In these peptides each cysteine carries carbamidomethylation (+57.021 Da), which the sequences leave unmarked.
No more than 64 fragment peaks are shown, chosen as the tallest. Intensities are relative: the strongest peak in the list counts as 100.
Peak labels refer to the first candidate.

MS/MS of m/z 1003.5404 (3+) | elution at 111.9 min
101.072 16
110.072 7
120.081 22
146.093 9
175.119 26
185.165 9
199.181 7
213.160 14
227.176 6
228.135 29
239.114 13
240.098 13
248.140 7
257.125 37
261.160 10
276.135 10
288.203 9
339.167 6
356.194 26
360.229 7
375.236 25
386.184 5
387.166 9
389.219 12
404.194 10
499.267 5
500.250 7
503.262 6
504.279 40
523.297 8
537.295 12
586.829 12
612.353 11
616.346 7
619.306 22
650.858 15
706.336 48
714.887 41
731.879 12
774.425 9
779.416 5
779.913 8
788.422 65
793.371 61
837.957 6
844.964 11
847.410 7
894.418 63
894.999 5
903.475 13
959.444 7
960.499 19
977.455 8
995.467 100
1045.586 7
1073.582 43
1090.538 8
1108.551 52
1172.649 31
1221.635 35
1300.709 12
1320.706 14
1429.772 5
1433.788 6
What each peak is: {"y1": 175.12, "y2": 288.20, "y3": 375.24, "y4": 504.28, "y5": 619.31, "y6": 706.34, "y7": 793.37, "y8": 894.42, "y9": 995.47, "y10": 1108.55, "y11": 1221.64, "y12": 1320.71, "y13": 1433.79, "b2": 227.18, "b5": 612.35, "b7": 903.48, "b8": 960.50, "b9": 1073.58, "b9(2+)": 537.30, "b10": 1172.65, "b10(2+)": 586.83, "b11": 1300.71, "b11(2+)": 650.86, "b12(2+)": 714.89, "b13(2+)": 788.42, "b14(2+)": 844.96, "y9-18": 977.46, "y10-18": 1090.54, "b13-18(2+)": 779.42, "b13-17(2+)": 779.91, "a2": 199.18, "a9": 1045.59, "int IV-28": 185.17, "int IV": 213.16, "int VQ": 228.14, "int TH": 239.11, "int QF-28": 248.14, "int QQ": 257.13, "int FL": 261.16, "int QF": 276.14, "int VQQ": 356.19, "int FLV": 360.23, "int THF": 386.18, "int QFL": 389.22, "int QQF": 404.19, "int LTHF": 499.27, "int VQQF": 503.26, "Imm-Q": 101.07, "Imm-H": 110.07, "Imm-F": 120.08}
Candidate: ILTHFYQGIVQQFLVLLTTSSDESLR
Conf.: 0.99
Close rivals: none in contention
Mods: none
Precursor error: -0.8 ppm
Intensity explained: 91%
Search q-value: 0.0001
Organism: Homo sapiens
Neutral mass: 3007.599 Da

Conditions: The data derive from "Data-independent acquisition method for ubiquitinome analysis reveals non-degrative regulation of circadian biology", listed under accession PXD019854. Taxonomy: Homo sapiens. The study develops a data-independent acquisition workflow for antibody-enriched diGly (ubiquitin remnant) peptides and applies it to TNF signaling and the circadian ubiquitinome in human cell lines. The sample: strain: U2OS; material: cells; treatment: MG132 (proteasome inhibitor); dose: 10 µM; time: 4 h; medium: DMEM with 10% fetal bovine serum; extract: diGly (K-ε-GG) antibody enrichment; fraction: pool P1. Proteolysis was carried out with trypsin. For these measurements the instrument was Q Exactive and fragmentation was done by HCD.